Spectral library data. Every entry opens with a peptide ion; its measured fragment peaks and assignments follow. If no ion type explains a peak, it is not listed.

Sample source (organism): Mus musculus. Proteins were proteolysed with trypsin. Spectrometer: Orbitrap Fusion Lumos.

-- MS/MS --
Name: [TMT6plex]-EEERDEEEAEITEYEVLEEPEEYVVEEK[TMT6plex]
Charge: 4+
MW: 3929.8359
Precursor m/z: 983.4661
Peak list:
- 102.055 (0.17) = imm E
- 136.076 (0.20) = imm Y
- 199.107 (0.12) = internal-EP-CO
- 201.123 (0.08) = internal-EV-CO
- 213.087 (0.09) = internal-TE-H2O
- 215.138 (0.11) = internal-IT
- 227.102 (0.23) = internal-EP
- 229.118 (0.09) = internal-EV
- 230.170 (0.76) = whole tag
- 231.097 (0.13) = internal-TE
- 241.082 (0.16) = internal-EE-H2O
- 243.134 (0.10) = internal-EI
- 259.092 (0.19) = internal-EE
- 293.113 (0.11) = internal-EY
- 356.145 (0.24) = internal-EEP
- 376.275 (1.00) = y1
- 505.318 (0.30) = y2
- 634.361 (0.29) = y3
- 675.856 (0.13) = y9++
- 733.429 (0.43) = y4
- 738.320 (0.36) = b10++
- 794.862 (0.20) = b11++
- 832.496 (0.17) = y5
- 845.384 (0.18) = b12++
- 900.902 (0.14) = b13-H2O++
- 909.906 (0.40) = b13++
- 991.435 (0.16) = b14++
- 995.557 (0.09) = y6
- 1055.959 (0.78) = b15++
- 1105.494 (0.26) = b16++
- 1350.697 (0.20) = y9
Reliability: very strong

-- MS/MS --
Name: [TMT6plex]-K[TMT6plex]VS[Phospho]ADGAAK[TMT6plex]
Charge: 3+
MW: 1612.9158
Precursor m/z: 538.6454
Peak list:
- 230.170 (0.06) = whole tag
- 294.217 (0.03) = b1++
- 343.751 (0.03) = b2++
- 376.275 (0.03) = y1
- 378.262 (0.09) = b3-H3PO4++
- 413.781 (0.04) = b4-H3PO4++
- 447.312 (0.03) = y2
- 471.294 (0.37) = b5-H3PO4++
- 505.986 (1.00) = parent-H3PO4+++
- 518.349 (0.02) = y3
- 520.282 (0.07) = b5++
- 532.638 (0.04) = parent-H2O+++
- 535.324 (0.01) = b7-H3PO4++
- 570.842 (0.01) = b8-H3PO4++
- 575.371 (0.32) = y4
- 690.398 (0.04) = y5
- 761.434 (0.03) = y6
- 830.456 (0.02) = y7-H3PO4
- 929.524 (0.01) = y8-H3PO4
Reliability: very strong